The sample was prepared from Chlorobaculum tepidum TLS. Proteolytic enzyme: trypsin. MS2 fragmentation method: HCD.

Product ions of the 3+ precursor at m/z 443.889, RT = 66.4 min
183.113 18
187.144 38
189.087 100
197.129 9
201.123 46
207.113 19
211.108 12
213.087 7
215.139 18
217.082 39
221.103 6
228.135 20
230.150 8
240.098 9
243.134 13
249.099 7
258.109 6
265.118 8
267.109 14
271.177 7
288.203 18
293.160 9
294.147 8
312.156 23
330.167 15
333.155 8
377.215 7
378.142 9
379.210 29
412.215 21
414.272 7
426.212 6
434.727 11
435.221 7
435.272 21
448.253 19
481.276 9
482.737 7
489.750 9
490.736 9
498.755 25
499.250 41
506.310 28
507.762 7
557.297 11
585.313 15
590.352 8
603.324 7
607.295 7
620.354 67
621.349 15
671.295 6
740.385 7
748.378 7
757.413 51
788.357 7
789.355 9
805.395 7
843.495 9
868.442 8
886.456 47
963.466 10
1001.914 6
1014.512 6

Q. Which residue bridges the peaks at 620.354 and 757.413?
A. The observed gap, 137.059, agrees with the residue mass of histidine (H), 137.059.

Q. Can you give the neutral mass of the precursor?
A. It comes to 1328.645 Da, via (m/z − 1.00728) × 3.

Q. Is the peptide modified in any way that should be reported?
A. No modifications to list.

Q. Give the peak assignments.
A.
189.087  a2
217.082  b2
228.135  int(VQ)
240.098  int(QE-H2O)
249.099  int(EH-H2O)
258.109  int(QE)
267.109  int(EH)
271.177  y2-NH3
288.203  y2
333.155  int(NAF)
379.210  y6++
434.727  y7-H2O++
435.221  y7-NH3++
435.272  y3
498.755  y8-H2O++
499.250  y8-NH3++
506.310  y4
507.762  y8++
557.297  y9++
603.324  y5-NH3
620.354  y5
740.385  y6-NH3
757.413  y6
868.442  y7-H2O
886.456  y7
1014.512  y8

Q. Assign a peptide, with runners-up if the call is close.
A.
1. SEVQEHNAFLR	very strong, 99%
Apparently also in the isolation window: MSFGTGYHATTR/3 at m/z 443.54, with y3 377.215, y4 448.253, y5 585.313, y6 748.378, y7 805.395, y9 963.466